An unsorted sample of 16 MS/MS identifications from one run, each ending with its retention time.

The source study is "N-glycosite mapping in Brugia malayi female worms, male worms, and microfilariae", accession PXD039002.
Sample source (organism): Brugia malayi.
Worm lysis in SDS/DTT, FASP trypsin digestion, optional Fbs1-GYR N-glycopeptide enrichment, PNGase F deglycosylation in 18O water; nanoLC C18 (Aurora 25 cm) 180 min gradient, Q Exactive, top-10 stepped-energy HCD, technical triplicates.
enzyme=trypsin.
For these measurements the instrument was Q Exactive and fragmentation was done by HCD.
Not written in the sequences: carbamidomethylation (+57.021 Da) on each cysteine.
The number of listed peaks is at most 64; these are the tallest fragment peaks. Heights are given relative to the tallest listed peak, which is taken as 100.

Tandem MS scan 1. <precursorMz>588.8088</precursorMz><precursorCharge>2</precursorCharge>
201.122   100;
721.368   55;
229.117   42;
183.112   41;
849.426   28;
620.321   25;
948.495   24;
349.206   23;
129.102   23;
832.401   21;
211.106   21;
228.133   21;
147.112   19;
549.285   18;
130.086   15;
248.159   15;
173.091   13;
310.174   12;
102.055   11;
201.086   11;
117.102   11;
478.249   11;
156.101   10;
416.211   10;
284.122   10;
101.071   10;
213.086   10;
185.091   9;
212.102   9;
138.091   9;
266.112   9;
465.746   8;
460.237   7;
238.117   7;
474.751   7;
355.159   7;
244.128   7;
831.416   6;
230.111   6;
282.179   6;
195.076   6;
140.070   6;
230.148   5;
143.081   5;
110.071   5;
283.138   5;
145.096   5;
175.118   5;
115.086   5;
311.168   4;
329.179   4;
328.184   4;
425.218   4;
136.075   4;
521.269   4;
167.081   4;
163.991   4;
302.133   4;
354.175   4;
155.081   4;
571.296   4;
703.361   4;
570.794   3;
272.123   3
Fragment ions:
mz,ion
101.071,imm Q
102.055,a1
115.086,int AA-CO
129.102,y1-H2O
130.086,y1-NH3
143.081,int AA
145.096,int TA-CO
147.112,y1
155.081,int TA-H2O
173.091,int TA
201.086,int AE
201.122,a2
211.106,b2-H2O
212.102,int QT-H2O
228.133,int VQ
229.117,b2
230.111,int QT
230.148,y2-H2O
244.128,int TAA
248.159,y2
272.123,int AAE
284.122,int AET-H2O
302.133,int AET
310.174,b3-H2O
311.168,int VQT-H2O
328.184,b3
329.179,int VQT
349.206,y3
416.211,y8-H2O 2+
425.218,y8 2+
460.237,y4-H2O
465.746,y9-H2O 2+
474.751,y9 2+
478.249,y4
549.285,y5
620.321,y6
703.361,y7-H2O
721.368,y7
831.416,y8-H2O
832.401,y8-NH3
849.426,y8
948.495,y9
Candidates, best first:
1) EVVQTAAETTK (prob. 0.99)
Retention time: 30.5 min

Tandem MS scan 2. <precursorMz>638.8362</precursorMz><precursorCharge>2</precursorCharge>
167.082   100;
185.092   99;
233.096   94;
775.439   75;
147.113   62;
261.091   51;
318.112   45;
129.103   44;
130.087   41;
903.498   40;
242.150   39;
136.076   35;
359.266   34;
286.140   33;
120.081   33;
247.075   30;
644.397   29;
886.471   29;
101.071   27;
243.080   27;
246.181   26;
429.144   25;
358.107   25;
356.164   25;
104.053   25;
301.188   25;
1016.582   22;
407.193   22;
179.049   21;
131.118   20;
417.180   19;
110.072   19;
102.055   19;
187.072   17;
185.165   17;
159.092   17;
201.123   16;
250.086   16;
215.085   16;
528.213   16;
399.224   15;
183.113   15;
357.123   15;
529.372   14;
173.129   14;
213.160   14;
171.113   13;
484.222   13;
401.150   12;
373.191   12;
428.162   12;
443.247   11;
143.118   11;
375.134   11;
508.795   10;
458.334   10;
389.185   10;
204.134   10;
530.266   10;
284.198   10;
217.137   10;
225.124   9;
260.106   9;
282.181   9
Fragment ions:
mz,ion
101.071,imm Q
102.055,a1
104.053,imm M
129.103,y1-H2O
130.087,y1-NH3
147.113,y1
233.096,a2
243.080,b2-H2O
246.181,y2
261.091,b2
284.198,int AVL
286.140,int DAV
318.112,int MDA
356.164,b3-H2O
359.266,y3
373.191,int MLQ
375.134,int QMD
399.224,int DAVL
417.180,int MDAV
443.247,y8-H2O 2+
458.334,y4
484.222,b4-H2O
508.795,y9 2+
529.372,y5
644.397,y6
775.439,y7
886.471,y8-NH3
903.498,y8
1016.582,y9
Candidates, best first:
1) EMLQMDAVLVK (prob. 0.99)
Retention time: 80.0 min

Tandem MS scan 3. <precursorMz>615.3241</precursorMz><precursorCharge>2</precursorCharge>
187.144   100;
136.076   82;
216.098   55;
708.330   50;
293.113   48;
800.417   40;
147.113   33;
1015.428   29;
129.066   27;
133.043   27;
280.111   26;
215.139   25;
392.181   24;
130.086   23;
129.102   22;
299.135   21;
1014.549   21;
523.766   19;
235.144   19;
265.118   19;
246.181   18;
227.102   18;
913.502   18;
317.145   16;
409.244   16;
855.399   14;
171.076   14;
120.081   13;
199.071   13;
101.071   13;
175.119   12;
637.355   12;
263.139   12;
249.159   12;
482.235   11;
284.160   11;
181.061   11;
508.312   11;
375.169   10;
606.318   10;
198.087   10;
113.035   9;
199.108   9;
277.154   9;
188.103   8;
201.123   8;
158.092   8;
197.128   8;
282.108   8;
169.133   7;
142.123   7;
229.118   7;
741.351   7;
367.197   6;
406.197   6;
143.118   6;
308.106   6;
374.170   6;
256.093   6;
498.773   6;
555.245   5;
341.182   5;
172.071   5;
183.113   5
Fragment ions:
mz,ion
129.102,y1-H2O
130.086,y1-NH3
136.076,imm Y
147.113,y1
188.103,a2
198.087,b2-H2O
199.071,b2-NH3
216.098,b2
246.181,y2
299.135,b3-H2O
317.145,b3
374.170,int YEV-H2O
392.181,int YEV
406.197,int LYE
409.244,y3
498.773,y8-H2O 2+
508.312,y4
555.245,int YEVY
606.318,precursor-H2O 2+
637.355,y5
800.417,y6
913.502,y7
1014.549,y8
Candidates, best first:
1) TNTLYEVYVK (prob. 0.99)
Retention time: 60.6 min

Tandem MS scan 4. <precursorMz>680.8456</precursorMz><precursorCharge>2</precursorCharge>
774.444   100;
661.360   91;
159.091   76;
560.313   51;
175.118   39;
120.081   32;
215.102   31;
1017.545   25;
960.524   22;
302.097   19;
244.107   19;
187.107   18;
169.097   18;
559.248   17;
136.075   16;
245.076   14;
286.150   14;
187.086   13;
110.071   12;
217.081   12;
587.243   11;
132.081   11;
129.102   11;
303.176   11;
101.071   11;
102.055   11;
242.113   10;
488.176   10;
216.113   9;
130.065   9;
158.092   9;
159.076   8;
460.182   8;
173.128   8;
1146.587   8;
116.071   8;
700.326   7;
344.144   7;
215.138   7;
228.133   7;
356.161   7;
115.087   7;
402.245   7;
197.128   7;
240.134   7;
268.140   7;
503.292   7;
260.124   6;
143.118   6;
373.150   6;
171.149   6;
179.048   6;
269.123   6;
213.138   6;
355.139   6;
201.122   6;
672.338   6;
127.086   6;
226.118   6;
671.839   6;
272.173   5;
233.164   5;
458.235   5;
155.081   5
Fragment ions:
mz,ion
101.071,imm Q
102.055,imm E
158.092,y1-NH3
159.076,int TG
159.091,imm W
173.128,int TV-CO
175.118,y1
187.107,a2
197.128,int LT-H2O
201.122,int TV
215.102,b2
215.138,int LT
216.113,int GW-CO
217.081,int DE-CO
228.133,int VQ
242.113,int TGT-H2O
244.107,int GW
245.076,int DE
260.124,int TGT
286.150,y2-NH3
302.097,int DEG
303.176,y2
344.144,b3
355.139,int EGW-H2O
373.150,int EGW
402.245,y3
458.235,int GWLT
488.176,int DEGW
503.292,y4
559.248,a5
560.313,y5
587.243,b5
661.360,y6
671.839,precursor-H2O 2+
672.338,precursor-NH3 2+
700.326,b6
774.444,y7
960.524,y8
1017.545,y9
1146.587,y10
Candidates, best first:
1) VDEGWLTGTVQR (prob. 0.99)
Retention time: 67.8 min

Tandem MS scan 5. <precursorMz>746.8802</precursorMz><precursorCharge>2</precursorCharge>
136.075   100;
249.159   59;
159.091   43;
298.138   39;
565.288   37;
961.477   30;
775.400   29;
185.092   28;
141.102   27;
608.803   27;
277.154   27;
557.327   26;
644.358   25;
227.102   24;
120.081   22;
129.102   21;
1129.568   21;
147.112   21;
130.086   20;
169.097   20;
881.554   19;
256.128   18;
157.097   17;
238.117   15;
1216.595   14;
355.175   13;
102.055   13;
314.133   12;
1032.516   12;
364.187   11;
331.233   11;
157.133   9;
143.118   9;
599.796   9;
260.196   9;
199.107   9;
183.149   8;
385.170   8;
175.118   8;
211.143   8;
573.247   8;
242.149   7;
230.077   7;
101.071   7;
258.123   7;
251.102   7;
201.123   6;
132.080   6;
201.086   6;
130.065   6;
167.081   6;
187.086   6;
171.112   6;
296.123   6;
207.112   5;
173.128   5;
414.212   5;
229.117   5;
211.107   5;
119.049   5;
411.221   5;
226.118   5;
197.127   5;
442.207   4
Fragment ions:
mz,ion
102.055,imm E
129.102,y1-H2O
130.086,y1-NH3
136.075,imm Y
141.102,int PA-CO
147.112,y1
157.097,int SP-CO
159.091,imm W
167.081,int SP-H2O
169.097,int PA
185.092,int SP
199.107,int PE-CO
201.086,int EA
227.102,int PE
238.117,int SPA-H2O
249.159,a2
251.102,int YS
256.128,int SPA
258.123,int AW
260.196,y2
277.154,b2
296.123,int SPE-H2O
298.138,int PEA
314.133,int SPE
331.233,y3
355.175,int PAW
364.187,b3
385.170,int SPEA
411.221,int PEAL
442.207,int SPAW
557.327,y5
565.288,y10 2+
573.247,int PAWMS
599.796,y11-H2O 2+
608.803,y11 2+
644.358,y6
775.400,y7
961.477,y8
1032.516,y9
1129.568,y10
1216.595,y11
Candidates, best first:
1) LYSPAWMSPEALK (prob. 0.99)
Retention time: 86.1 min

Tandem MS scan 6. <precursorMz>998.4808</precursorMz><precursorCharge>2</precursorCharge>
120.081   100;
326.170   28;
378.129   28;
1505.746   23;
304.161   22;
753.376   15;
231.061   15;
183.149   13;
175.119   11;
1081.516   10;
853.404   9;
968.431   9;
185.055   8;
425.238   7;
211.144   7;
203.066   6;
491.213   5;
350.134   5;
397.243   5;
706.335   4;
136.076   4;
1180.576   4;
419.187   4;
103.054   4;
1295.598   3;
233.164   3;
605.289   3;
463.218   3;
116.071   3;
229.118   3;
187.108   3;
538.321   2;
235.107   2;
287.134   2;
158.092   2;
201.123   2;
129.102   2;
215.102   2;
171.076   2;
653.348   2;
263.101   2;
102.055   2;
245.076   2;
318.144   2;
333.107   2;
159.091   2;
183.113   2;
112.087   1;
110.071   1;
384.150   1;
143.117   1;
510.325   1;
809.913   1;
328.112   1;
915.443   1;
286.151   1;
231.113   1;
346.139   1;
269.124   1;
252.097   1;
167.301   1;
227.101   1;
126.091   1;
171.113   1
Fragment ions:
mz,ion
102.055,imm E
112.087,imm R-NH3
120.081,imm F
158.092,y1-NH3
175.119,y1
183.149,int IP-CO
187.108,int SV
201.123,int LD-CO
203.066,a2
211.144,int IP
215.102,int DV
229.118,int LD
231.061,b2
235.107,int DF-CO
245.076,int DE
263.101,int DF
286.151,y2-H2O
287.134,y2-NH3
304.161,y2
326.170,int PLD
350.134,a3
378.129,b3
419.187,y3
425.238,int PLDV
463.218,a4
491.213,b4
538.321,int PLDVI
605.289,y5
653.348,int PLDVID
706.335,y6
753.376,y13 2+
809.913,y14 2+
853.404,y7
915.443,b8
968.431,y8
1081.516,y9
1180.576,y10
1295.598,y11
1505.746,y13
Candidates, best first:
1) DDFIPLDVIDFTSVDER (prob. 0.99)
Retention time: 137.7 min

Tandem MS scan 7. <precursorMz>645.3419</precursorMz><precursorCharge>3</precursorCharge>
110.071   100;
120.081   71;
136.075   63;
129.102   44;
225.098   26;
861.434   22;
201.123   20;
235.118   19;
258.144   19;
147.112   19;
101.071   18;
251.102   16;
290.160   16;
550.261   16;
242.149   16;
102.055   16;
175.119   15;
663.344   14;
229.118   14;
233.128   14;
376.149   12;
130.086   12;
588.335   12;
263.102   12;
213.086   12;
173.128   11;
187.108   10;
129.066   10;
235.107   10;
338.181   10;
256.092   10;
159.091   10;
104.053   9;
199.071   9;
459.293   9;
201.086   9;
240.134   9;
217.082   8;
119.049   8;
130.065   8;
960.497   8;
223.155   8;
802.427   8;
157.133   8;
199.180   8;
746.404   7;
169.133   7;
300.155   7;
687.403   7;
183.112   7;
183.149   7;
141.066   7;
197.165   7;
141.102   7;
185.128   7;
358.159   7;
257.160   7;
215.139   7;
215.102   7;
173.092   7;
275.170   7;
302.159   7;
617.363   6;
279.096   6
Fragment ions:
mz,ion
101.071,imm Q
102.055,imm E
120.081,imm F
129.102,y1-H2O
130.086,y1-NH3
147.112,y1
257.160,y2-H2O
258.144,y2-NH3
275.170,y2
300.155,int VEA
358.159,int LED
459.293,y4
588.335,y5
617.363,b5
687.403,y6
746.404,b6
802.427,y7
861.434,b7
960.497,y9
Candidates, best first:
1) KLDFLEDLGTDVEALQK (prob. 0.99)
Retention time: 142.8 min

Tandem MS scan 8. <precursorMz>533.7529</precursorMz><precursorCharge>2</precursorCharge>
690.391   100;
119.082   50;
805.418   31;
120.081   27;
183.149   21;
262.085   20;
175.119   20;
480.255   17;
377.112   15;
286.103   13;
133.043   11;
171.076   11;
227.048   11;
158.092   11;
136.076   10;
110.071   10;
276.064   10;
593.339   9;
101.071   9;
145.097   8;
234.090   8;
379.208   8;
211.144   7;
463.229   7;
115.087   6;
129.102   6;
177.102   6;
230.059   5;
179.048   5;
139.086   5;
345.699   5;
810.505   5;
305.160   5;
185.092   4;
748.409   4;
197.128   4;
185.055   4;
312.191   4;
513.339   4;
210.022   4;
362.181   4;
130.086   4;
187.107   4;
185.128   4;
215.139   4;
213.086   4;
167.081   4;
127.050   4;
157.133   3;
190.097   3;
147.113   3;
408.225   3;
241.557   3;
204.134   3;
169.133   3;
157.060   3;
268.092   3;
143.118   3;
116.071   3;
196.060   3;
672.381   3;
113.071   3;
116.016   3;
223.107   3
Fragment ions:
mz,ion
120.081,imm F
133.043,imm C(cam)
158.092,y1-NH3
175.119,y1
183.149,int PI-CO
185.092,int DP-CO
197.128,int IT-H2O
211.144,int PI
213.086,int DP
215.139,int IT
234.090,a2
262.085,b2
276.064,int CD
305.160,y2-NH3
312.191,int PIT
345.699,y6 2+
362.181,y3-NH3
377.112,b3
379.208,y3
463.229,y4-NH3
480.255,y4
593.339,y5
672.381,y6-H2O
690.391,y6
805.418,y7
Candidates, best first:
1) TCDPITGFR (prob. 0.99)
Retention time: 52.3 min

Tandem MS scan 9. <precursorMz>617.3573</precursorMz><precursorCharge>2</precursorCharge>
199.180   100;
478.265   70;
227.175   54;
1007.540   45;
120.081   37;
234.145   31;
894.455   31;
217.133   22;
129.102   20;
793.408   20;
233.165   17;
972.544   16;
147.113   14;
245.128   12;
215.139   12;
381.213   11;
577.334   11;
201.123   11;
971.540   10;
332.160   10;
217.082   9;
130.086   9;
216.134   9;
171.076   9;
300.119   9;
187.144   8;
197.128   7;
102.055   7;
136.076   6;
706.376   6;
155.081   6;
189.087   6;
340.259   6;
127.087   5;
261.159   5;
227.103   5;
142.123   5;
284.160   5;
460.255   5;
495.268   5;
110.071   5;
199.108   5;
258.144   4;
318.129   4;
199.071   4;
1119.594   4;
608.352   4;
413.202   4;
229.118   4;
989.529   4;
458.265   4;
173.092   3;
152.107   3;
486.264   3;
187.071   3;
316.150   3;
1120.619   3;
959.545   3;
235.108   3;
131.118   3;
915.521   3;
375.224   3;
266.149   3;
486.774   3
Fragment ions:
mz,ion
102.055,imm E
120.081,imm F
129.102,y1-H2O
130.086,y1-NH3
147.113,y1
171.076,int TS-H2O
187.144,int LT-CO
189.087,int TS
197.128,int VP
199.071,int SE-H2O
199.180,a2
201.123,int EV-CO
215.139,int LT
216.134,y2-H2O
217.082,int SE
217.133,int PF-CO
227.175,b2
229.118,int EV
234.145,y2
235.108,int FS
245.128,int PF
300.119,int TSE-H2O
316.150,int SEV
318.129,int TSE
332.160,int PFS
340.259,b3
381.213,y3
413.202,int SEVP
460.255,y4-H2O
478.265,y4
495.268,y9-H2O 2+
577.334,y5
608.352,precursor-H2O 2+
706.376,y6
793.408,y7
894.455,y8
989.529,y9-H2O
1007.540,y9
1120.619,y10
Candidates, best first:
1) LILTSEVPFSK (prob. 0.99)
Retention time: 78.2 min

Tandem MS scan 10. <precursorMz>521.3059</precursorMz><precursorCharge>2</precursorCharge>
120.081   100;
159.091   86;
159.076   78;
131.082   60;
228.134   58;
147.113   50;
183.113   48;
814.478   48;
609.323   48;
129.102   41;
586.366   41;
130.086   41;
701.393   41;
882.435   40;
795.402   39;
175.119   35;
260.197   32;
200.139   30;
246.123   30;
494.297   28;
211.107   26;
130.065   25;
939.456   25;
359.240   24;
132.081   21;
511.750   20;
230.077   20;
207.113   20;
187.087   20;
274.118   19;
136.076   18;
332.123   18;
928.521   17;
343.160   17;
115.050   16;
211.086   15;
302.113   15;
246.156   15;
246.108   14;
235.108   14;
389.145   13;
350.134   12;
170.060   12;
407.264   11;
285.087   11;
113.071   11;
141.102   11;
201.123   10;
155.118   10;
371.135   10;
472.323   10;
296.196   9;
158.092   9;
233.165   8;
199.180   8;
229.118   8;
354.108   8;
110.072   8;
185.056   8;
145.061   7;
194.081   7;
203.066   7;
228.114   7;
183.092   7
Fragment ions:
mz,ion
158.092,y1-NH3
175.119,y1
200.139,a2
211.107,b2-NH3
228.134,b2
246.156,y2
343.160,int NLD
359.240,y3
472.323,y4
586.366,y5
701.393,y6
814.478,y7
928.521,y8
Candidates, best first:
1) LNLDNIIAR (prob. 0.99)
Retention time: 73.4 min

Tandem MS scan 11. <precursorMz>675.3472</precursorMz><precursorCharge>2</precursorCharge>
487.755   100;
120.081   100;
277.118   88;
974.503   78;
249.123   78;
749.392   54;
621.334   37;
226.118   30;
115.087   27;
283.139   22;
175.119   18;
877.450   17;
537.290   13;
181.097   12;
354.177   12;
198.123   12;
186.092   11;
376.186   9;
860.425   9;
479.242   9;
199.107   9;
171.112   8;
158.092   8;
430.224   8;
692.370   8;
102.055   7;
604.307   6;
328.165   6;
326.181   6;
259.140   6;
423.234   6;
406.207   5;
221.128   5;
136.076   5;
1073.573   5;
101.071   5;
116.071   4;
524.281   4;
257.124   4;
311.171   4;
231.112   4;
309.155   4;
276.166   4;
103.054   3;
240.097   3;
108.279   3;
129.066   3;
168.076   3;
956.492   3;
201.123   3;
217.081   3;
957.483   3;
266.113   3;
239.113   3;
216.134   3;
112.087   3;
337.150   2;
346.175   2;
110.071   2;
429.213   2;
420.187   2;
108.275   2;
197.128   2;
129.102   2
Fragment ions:
mz,ion
101.071,imm Q
102.055,imm E
112.087,imm R-NH3
120.081,imm F
129.066,int GA
158.092,y1-NH3
171.112,int PT-CO
175.119,y1
181.097,int PT-H2O
197.128,int VP
198.123,int PQ-CO
199.107,int PT
226.118,int PQ
249.123,a2
257.124,int QGA
259.140,y2-NH3
276.166,y2
277.118,b2
283.139,int PQG
328.165,int PTF-H2O
346.175,int PTF
354.177,int PQGA
376.186,b3
406.207,y3-NH3
423.234,y3
430.224,y8-H2O 2+
479.242,y9-NH3 2+
487.755,y9 2+
524.281,y4
537.290,y10 2+
604.307,y5-NH3
621.334,y5
692.370,y6
749.392,y7
860.425,y8-NH3
877.450,y8
956.492,y9-H2O
957.483,y9-NH3
974.503,y9
1073.573,y10
Candidates, best first:
1) FEVPQGAPTFTR (prob. 0.99)
Retention time: 68.7 min

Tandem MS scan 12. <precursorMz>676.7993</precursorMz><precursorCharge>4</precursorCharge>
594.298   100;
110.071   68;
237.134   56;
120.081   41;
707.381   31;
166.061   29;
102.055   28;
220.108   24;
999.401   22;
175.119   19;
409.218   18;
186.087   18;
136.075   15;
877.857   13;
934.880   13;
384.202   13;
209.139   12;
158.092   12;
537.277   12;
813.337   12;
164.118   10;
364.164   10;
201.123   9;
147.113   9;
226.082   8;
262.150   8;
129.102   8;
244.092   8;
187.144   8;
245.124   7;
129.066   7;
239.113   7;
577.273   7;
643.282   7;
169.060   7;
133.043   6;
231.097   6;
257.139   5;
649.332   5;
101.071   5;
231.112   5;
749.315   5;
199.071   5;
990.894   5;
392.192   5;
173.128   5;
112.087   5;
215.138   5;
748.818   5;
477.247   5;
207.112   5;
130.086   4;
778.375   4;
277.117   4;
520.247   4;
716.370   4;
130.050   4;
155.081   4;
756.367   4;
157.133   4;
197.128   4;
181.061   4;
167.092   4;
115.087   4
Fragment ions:
mz,ion
101.071,imm Q
102.055,imm E
110.071,imm H
112.087,imm R-NH3
120.081,imm F
158.092,y1-NH3
175.119,y1
186.087,int GQ
209.139,a2
226.082,int EN-H2O
231.097,int ET
237.134,b2
239.113,int TH
244.092,int EN
245.124,y2-NH3
262.150,y2
384.202,b3
392.192,y3-NH3
409.218,y3
520.247,y4-NH3
537.277,y4
577.273,y5-NH3
594.298,y5
643.282,b6
707.381,y6
748.818,b13 2+
749.315,b13 2+ iso1
756.367,b7
813.337,b14 2+
877.857,b15 2+
934.880,b16 2+
990.894,b17-NH3 2+
999.401,b17 2+
Candidates, best first:
1) VHFGSDLEETHEDEENELGQFSR (prob. 0.99)
Retention time: 70.5 min

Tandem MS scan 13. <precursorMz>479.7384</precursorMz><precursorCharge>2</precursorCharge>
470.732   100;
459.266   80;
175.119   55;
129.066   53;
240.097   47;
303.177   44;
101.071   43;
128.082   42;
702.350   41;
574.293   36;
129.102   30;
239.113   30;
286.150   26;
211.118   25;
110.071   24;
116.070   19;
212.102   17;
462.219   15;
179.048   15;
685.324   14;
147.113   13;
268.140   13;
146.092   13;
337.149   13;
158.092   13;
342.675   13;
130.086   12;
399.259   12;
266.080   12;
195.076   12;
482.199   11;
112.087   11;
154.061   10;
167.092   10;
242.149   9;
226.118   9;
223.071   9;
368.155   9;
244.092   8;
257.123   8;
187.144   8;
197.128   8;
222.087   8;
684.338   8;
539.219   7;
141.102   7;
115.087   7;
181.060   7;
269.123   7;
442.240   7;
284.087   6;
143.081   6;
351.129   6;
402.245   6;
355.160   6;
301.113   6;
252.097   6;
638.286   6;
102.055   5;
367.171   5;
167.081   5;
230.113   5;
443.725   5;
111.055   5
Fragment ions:
mz,ion
101.071,a1
112.087,imm R-NH3
158.092,y1-NH3
175.119,y1
239.113,b2-H2O
240.097,b2-NH3
244.092,int QD
257.123,b2
286.150,y2-NH3
301.113,int QDG
303.177,y2
342.675,y6-H2O 2+
367.171,b3-H2O
368.155,b3-NH3
402.245,y3
442.240,y4-NH3
459.266,y4
470.732,precursor-H2O 2+
482.199,b4-H2O
539.219,b5-H2O
574.293,y5
638.286,b6-H2O
684.338,y6-H2O
685.324,y6-NH3
702.350,y6
Candidates, best first:
1) QQQDGVQR (prob. 0.99)
Retention time: 15.3 min

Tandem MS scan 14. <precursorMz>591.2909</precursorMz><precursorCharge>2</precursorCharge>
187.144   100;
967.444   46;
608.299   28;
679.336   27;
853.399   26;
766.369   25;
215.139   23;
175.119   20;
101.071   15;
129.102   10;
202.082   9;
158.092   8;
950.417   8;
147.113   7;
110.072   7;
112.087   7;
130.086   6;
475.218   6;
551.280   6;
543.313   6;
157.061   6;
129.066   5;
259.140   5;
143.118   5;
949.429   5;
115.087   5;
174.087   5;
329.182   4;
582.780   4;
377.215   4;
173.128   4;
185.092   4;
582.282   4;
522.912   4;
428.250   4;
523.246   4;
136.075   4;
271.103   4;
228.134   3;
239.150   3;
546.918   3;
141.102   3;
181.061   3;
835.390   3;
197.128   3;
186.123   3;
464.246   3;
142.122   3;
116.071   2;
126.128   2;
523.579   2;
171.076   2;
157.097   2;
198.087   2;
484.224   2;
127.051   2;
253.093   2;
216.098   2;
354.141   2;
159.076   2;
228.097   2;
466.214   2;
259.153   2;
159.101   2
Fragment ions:
mz,ion
101.071,int AG-CO
112.087,imm R-NH3
129.066,int AG
158.092,y1-NH3
159.076,int SA
174.087,int NS-CO
175.119,y1
187.144,a2
197.128,b2-H2O
198.087,int SAG-H2O
202.082,int NS
215.139,b2
216.098,int SAG
228.134,int LN
259.140,y2-NH3
329.182,b3
377.215,y3
464.246,y4
475.218,y10-H2O 2+
484.224,y10 2+
551.280,y5
582.282,precursor-H2O 2+
582.780,precursor-NH3 2+
608.299,y6
679.336,y7
766.369,y8
835.390,y9-H2O
853.399,y9
949.429,y10-H2O
950.417,y10-NH3
967.444,y10
Candidates, best first:
1) TLNSSAGSSTTR (prob. 0.99)
Retention time: 21.7 min

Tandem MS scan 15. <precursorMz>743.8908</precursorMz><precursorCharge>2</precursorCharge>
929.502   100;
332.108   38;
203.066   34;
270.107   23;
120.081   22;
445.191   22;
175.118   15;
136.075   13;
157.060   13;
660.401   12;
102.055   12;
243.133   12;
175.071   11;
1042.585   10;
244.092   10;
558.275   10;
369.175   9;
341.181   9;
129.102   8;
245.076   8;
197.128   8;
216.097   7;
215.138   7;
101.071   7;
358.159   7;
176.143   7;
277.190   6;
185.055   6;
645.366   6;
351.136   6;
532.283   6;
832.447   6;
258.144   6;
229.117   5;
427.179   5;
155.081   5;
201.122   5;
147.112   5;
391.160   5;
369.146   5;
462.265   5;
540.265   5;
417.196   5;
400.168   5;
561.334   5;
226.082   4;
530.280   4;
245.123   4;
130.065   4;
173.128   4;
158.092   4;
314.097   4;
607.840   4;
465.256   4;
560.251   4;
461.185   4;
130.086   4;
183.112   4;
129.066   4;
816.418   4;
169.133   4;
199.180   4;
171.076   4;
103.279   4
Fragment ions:
mz,ion
102.055,imm E
155.081,int PG
158.092,y1-NH3
173.128,int SI-CO
175.071,a2
175.118,y1
183.112,int SI-H2O
185.055,b2-H2O
201.122,int SI
203.066,b2
215.138,int EL-CO
243.133,int EL
245.076,int DE
245.123,y2-NH3
270.107,int PGD
314.097,b3-H2O
332.108,b3
358.159,int DEL
369.175,int PGDV
417.196,a4
427.179,b4-H2O
445.191,b4
462.265,y4
465.256,y9 2+
530.280,a5
540.265,b5-H2O
558.275,b5
561.334,y5
660.401,y6
832.447,y8
929.502,y9
1042.585,y10
Candidates, best first:
1) SDELLPGDVVSISR (prob. 0.99)
Retention time: 81.1 min

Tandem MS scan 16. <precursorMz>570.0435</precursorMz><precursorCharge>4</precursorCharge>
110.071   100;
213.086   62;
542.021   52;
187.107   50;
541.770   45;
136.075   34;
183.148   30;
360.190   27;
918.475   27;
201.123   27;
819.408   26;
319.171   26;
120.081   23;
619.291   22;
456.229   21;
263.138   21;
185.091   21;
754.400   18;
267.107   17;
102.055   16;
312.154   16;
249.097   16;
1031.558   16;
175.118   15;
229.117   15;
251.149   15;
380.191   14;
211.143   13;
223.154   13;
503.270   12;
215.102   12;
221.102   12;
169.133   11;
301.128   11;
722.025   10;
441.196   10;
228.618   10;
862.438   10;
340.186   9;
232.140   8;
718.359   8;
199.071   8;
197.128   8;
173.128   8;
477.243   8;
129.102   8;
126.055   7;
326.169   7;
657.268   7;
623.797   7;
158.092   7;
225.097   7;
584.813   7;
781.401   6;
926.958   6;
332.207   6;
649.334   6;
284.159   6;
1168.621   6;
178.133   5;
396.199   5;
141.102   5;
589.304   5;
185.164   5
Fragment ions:
mz,ion
102.055,imm E
110.071,imm H
136.075,imm Y
158.092,y1-NH3
173.128,int VT-CO
175.118,y1
183.148,a2
185.091,int PD-CO
187.107,int DV-CO
201.123,int VT
211.143,b2
213.086,int PD
215.102,int DV
223.154,int HL-CO
225.097,int HS
228.618,y4 2+
229.117,int VE
232.140,y2
249.097,int EH-H2O
251.149,int HL
263.138,int VY
267.107,int EH
301.128,int YH
312.154,int PDV
319.171,y3
326.169,b3
340.186,int EPI
380.191,int IEH
441.196,int PDVE
456.229,y4
477.243,int PIEH
503.270,y13 3+
541.770,y19 4+
542.021,y19 4+ iso1
584.813,y10 2+
619.291,y5
623.797,b11 2+
649.334,y11 2+
657.268,int PDVESE
718.359,y6
722.025,y19 3+
754.400,y13 2+
819.408,y7
862.438,y15 2+
918.475,y8
926.958,y16 2+
1031.558,y9
1168.621,y10
Candidates, best first:
1) IPDVESEPIEHLVTVYHSGR (prob. 0.99)
Retention time: 125.4 min